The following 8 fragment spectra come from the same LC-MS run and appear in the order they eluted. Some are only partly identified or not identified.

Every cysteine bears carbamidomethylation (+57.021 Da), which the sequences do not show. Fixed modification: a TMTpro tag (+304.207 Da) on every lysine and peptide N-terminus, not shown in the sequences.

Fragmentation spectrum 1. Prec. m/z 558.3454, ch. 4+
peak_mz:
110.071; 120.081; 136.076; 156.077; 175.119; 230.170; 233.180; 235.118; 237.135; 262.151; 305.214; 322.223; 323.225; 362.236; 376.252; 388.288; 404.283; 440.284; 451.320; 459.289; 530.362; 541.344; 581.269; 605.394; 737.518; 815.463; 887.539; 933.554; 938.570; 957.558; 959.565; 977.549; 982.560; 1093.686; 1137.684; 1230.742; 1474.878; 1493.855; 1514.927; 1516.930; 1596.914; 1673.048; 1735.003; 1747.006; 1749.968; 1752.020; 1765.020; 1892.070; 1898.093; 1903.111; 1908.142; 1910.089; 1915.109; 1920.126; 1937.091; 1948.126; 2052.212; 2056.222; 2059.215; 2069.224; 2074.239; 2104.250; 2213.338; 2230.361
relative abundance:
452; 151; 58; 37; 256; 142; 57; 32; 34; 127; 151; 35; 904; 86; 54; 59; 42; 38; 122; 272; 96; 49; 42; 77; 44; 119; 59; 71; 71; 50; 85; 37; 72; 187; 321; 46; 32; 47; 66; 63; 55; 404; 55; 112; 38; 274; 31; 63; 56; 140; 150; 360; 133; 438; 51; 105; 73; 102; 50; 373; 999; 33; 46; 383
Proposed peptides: not identified

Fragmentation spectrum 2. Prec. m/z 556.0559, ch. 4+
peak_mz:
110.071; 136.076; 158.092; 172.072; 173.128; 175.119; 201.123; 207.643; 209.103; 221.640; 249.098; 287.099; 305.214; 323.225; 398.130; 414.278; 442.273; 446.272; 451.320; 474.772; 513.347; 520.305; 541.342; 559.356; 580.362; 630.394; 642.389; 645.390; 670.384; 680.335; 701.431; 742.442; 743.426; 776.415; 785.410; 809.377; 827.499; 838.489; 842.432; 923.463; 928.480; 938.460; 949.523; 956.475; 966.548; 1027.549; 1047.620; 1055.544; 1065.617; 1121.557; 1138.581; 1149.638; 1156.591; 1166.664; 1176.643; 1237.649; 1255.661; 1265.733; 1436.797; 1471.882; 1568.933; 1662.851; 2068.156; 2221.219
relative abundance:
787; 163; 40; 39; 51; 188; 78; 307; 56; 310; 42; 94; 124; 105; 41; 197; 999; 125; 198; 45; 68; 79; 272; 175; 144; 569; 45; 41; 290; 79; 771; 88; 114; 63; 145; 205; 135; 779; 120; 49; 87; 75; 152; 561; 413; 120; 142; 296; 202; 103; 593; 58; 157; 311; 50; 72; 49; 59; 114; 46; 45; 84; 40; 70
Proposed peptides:
* HVEDGNVTVQHAALSALR (0.99)
Peak labels: 110.071 (imm H), 158.092 (y1-NH3), 172.072 (int GN), 173.128 (int VT-CO), 175.119 (y1), 201.123 (int VT), 209.103 (int HA), 221.640 (b1++), 287.099 (int DGN), 305.214 (cleaved tag), 414.278 (a1), 442.273 (b1), 446.272 (y4), 474.772 (y9-H2O++), 513.347 (a2), 541.342 (b2), 559.356 (y5), 630.394 (y6), 642.389 (a3), 670.384 (b3), 701.431 (y7), 776.415 (y15++), 785.410 (b4), 838.489 (y8), 842.432 (b5), 928.480 (a6), 938.460 (b6-H2O), 949.523 (y9-NH3), 956.475 (b6), 966.548 (y9), 1027.549 (a7), 1055.544 (b7), 1065.617 (y10), 1138.581 (b8-H2O), 1149.638 (y11-NH3), 1156.591 (b8), 1166.664 (y11), 1237.649 (b9-H2O), 1255.661 (b9), 1265.733 (y12), 1436.797 (y14), 1662.851 (b13)

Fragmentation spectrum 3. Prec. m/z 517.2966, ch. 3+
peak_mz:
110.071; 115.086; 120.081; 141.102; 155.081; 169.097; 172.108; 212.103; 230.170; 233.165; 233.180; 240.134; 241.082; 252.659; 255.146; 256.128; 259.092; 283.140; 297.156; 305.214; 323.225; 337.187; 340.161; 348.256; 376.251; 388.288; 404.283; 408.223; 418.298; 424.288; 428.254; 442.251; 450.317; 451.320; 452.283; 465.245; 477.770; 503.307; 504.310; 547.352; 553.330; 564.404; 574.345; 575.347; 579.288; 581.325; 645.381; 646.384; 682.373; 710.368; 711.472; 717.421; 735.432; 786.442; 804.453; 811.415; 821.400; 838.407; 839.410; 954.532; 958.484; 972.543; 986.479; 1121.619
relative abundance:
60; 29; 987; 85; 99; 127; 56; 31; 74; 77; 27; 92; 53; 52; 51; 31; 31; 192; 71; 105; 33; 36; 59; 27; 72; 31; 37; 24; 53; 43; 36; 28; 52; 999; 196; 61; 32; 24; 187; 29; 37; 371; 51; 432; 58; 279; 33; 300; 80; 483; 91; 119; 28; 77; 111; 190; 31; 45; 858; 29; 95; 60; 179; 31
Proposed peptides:
* FEEEFIK (0.90)
Peak labels: 120.081 (imm F), 241.082 (int EE-H2O), 259.092 (int EE), 305.214 (cleaved tag), 424.288 (a1), 451.320 (y1), 452.283 (b1), 553.330 (a2), 564.404 (y2), 581.325 (b2), 682.373 (a3), 710.368 (b3), 711.472 (y3), 811.415 (a4), 821.400 (b4-H2O), 839.410 (b4), 958.484 (a5), 986.479 (b5)

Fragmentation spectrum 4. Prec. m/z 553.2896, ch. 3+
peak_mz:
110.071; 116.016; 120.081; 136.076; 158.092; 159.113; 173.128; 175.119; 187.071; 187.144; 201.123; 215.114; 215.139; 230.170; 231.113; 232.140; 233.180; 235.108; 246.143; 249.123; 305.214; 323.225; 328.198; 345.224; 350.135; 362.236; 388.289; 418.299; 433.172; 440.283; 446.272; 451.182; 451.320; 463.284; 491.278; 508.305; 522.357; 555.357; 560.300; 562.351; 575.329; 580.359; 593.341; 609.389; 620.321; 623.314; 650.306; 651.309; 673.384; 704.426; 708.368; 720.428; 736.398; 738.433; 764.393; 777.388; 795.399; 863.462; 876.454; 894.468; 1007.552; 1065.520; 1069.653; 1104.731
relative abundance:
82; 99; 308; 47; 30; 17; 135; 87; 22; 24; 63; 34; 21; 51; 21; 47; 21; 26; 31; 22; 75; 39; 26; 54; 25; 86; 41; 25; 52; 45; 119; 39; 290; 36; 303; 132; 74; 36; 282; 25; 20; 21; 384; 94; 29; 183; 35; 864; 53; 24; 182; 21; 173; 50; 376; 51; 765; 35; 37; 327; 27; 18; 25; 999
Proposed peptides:
* GECIVSDFTIGR (0.99)
Peak labels: 120.081 (imm F), 158.092 (y1-NH3), 175.119 (y1), 187.144 (int TI-CO), 215.114 (y2-NH3), 215.139 (int TI), 231.113 (int FT-H2O), 232.140 (y2), 249.123 (int FT), 305.214 (cleaved tag), 328.198 (y3-NH3), 345.224 (y3), 350.135 (int SDF), 362.236 (b1), 446.272 (y4), 451.182 (int SDFT), 463.284 (a2), 491.278 (b2), 575.329 (y5-H2O), 593.341 (y5), 623.314 (a3), 651.309 (b3), 708.368 (y6), 736.398 (a4), 764.393 (b4), 777.388 (y7-H2O), 795.399 (y7), 863.462 (b5), 876.454 (y8-H2O), 894.468 (y8), 1007.552 (y9), 1065.520 (b7)

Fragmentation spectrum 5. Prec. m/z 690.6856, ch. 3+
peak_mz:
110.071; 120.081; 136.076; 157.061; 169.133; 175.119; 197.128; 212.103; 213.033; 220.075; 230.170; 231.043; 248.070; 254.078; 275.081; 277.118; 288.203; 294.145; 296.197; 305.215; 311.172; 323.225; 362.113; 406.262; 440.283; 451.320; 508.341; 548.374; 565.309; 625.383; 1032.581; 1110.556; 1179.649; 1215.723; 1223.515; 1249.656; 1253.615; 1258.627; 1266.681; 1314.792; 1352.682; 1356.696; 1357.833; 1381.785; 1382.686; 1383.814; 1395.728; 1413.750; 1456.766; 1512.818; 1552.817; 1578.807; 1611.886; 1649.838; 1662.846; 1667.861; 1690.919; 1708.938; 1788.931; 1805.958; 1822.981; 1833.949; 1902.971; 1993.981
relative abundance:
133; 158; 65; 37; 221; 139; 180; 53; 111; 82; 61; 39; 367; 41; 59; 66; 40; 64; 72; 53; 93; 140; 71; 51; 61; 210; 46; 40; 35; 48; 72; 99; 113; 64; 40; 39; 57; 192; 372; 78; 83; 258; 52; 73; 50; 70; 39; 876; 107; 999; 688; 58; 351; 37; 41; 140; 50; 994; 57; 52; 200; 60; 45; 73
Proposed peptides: none found

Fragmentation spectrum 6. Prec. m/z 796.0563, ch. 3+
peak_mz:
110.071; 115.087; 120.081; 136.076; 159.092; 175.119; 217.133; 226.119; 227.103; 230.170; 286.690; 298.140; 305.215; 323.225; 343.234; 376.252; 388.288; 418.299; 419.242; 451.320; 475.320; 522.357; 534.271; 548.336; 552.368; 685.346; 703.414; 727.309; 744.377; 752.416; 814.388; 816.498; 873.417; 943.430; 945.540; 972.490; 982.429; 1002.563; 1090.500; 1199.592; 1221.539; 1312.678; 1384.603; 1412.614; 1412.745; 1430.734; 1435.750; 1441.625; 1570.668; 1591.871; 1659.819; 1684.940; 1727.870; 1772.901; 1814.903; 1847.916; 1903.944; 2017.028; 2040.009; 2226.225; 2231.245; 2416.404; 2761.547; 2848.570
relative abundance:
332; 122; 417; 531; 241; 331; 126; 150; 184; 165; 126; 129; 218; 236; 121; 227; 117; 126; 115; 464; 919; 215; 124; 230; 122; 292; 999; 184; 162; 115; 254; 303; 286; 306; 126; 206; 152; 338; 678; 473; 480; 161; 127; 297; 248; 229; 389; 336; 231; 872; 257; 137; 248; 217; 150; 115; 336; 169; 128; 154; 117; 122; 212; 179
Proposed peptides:
* AVPMIEGYMFEEHEMIR (0.99)
Peak labels: 110.071 (imm H), 120.081 (imm F), 136.076 (imm Y), 175.119 (y1), 305.215 (cleaved tag), 376.252 (b1), 419.242 (y3), 475.320 (b2), 685.346 (y5), 703.414 (b4), 814.388 (y6), 816.498 (b5), 943.430 (y7), 945.540 (b6), 1002.563 (b7), 1090.500 (y8), 1221.539 (y9), 1384.603 (y10), 1441.625 (y11), 1570.668 (y12)

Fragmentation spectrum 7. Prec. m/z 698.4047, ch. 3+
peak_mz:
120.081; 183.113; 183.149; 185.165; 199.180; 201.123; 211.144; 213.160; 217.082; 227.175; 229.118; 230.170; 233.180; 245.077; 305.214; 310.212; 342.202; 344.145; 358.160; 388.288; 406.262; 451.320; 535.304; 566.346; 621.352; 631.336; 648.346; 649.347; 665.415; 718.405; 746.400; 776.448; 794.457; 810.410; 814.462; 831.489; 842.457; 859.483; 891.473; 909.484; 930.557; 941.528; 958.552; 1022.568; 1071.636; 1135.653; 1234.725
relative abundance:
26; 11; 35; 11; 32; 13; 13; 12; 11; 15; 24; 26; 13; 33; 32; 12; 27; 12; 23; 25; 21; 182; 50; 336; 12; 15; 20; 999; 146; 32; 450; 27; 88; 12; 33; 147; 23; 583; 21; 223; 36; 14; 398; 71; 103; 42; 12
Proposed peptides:
* TENPLVLIDEVDK (0.99)
Peak labels: 183.149 (int PL-CO), 185.165 (int LV-CO), 199.180 (int LI-CO), 201.123 (int ID-CO), 211.144 (int PL), 213.160 (int LV), 217.082 (int DE-CO), 227.175 (int LI), 229.118 (int ID), 245.077 (int DE), 305.214 (cleaved tag), 310.212 (int PLV), 342.202 (int LID), 344.145 (int DEV), 358.160 (int IDE), 406.262 (b1), 451.320 (y1), 535.304 (b2), 566.346 (y2), 621.352 (a3), 631.336 (b3-H2O), 649.347 (b3), 665.415 (y3), 718.405 (a4), 746.400 (b4), 776.448 (y4-H2O), 794.457 (y4), 831.489 (a5), 842.457 (b5-NH3), 859.483 (b5), 891.473 (y5-H2O), 909.484 (y5), 930.557 (a6), 941.528 (b6-NH3), 958.552 (b6), 1022.568 (y6), 1071.636 (b7), 1135.653 (y7), 1234.725 (y8)

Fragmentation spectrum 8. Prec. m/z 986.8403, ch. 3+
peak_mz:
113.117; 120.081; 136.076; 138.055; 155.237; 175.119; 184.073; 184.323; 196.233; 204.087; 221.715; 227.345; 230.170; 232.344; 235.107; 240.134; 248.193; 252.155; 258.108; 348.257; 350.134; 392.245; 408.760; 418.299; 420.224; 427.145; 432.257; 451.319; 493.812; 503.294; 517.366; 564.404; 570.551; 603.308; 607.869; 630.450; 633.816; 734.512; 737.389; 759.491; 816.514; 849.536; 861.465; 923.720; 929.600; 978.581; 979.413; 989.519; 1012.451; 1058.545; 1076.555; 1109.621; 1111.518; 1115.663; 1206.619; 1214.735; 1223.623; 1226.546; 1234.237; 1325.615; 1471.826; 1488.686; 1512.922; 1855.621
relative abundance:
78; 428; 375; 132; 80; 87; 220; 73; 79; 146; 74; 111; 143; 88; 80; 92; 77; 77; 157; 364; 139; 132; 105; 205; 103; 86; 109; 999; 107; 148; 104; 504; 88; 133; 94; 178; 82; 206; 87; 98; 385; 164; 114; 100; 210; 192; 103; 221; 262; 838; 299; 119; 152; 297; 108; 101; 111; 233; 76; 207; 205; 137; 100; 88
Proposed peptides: unidentified

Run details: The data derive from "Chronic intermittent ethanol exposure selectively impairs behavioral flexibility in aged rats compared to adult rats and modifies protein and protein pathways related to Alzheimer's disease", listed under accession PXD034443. The sample analysed here came from Rattus norvegicus. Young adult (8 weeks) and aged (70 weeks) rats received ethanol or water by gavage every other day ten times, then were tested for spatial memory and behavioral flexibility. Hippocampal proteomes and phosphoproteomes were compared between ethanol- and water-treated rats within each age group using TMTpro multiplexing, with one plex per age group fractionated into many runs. Conditions of this sample: material: hippocampus; time: young adult (8 weeks old at start); tmt mix: ethanol gavage and water gavage rats; fraction: 21. Digestion: trypsin. The instrument in this experiment was Q Exactive HF.